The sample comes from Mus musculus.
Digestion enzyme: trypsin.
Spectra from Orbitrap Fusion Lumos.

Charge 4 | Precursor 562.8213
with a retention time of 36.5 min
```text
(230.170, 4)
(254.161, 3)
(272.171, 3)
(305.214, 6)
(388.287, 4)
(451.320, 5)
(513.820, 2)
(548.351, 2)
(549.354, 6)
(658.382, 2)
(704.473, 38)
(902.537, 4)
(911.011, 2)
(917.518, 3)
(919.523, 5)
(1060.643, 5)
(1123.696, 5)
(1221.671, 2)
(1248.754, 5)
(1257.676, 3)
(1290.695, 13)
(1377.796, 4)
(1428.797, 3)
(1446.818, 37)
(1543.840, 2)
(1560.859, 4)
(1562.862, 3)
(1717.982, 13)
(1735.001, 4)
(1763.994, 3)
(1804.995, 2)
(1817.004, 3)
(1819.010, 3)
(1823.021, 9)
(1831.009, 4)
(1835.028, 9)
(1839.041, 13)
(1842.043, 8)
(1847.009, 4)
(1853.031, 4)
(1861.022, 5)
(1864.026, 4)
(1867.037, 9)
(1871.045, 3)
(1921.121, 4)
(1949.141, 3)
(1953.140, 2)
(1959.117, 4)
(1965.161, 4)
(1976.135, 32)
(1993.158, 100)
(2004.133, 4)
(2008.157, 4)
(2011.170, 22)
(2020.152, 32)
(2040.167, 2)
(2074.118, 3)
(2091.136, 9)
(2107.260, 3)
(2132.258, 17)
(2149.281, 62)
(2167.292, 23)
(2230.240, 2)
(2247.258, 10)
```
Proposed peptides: {"[TMTpro]-RK[TMTpro]PEEES[Phospho]PRK[TMTpro]": "99%"}
Molecular formula: C76[13C]21H166N21[15N]6O30P
Monoisotopic mass: 2247.2558 Da
Explained intensity: 16%
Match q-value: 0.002
Precursor neutral mass: 2247.256 Da
Ions assigned:
```text
(230.170, 4) "?"
(254.161, 3) "?"
(272.171, 3) "?"
(305.214, 6) "whole tag"
(388.287, 4) "?"
(451.320, 5) "y1"
(513.820, 2) "?"
(548.351, 2) "?"
(549.354, 6) "?"
(658.382, 2) "?"
(704.473, 38) "y3"
(902.537, 4) "y5-H3PO4"
(911.011, 2) "?"
(917.518, 3) "?"
(919.523, 5) "?"
(1060.643, 5) "?"
(1123.696, 5) "?"
(1221.671, 2) "?"
(1248.754, 5) "b5"
(1257.676, 3) "y8-H3PO4"
(1290.695, 13) "?"
(1377.796, 4) "b6"
(1428.797, 3) "?"
(1446.818, 37) "b7-H3PO4"
(1543.840, 2) "?"
(1560.859, 4) "?"
(1562.862, 3) "?"
(1717.982, 13) "?"
(1735.001, 4) "?"
(1763.994, 3) "?"
(1804.995, 2) "?"
(1817.004, 3) "?"
(1819.010, 3) "?"
(1823.021, 9) "?"
(1831.009, 4) "?"
(1835.028, 9) "?"
(1839.041, 13) "?"
(1842.043, 8) "?"
(1847.009, 4) "?"
(1853.031, 4) "?"
(1861.022, 5) "?"
(1864.026, 4) "?"
(1867.037, 9) "?"
(1871.045, 3) "?"
(1921.121, 4) "?"
(1949.141, 3) "?"
(1953.140, 2) "?"
(1959.117, 4) "?"
(1965.161, 4) "?"
(1976.135, 32) "?"
(1993.158, 100) "?"
(2004.133, 4) "?"
(2008.157, 4) "?"
(2011.170, 22) "?"
(2020.152, 32) "?"
(2040.167, 2) "?"
(2074.118, 3) "?"
(2091.136, 9) "?"
(2107.260, 3) "?"
(2132.258, 17) "?"
(2149.281, 62) "?"
(2167.292, 23) "?"
(2230.240, 2) "?"
(2247.258, 10) "?"
```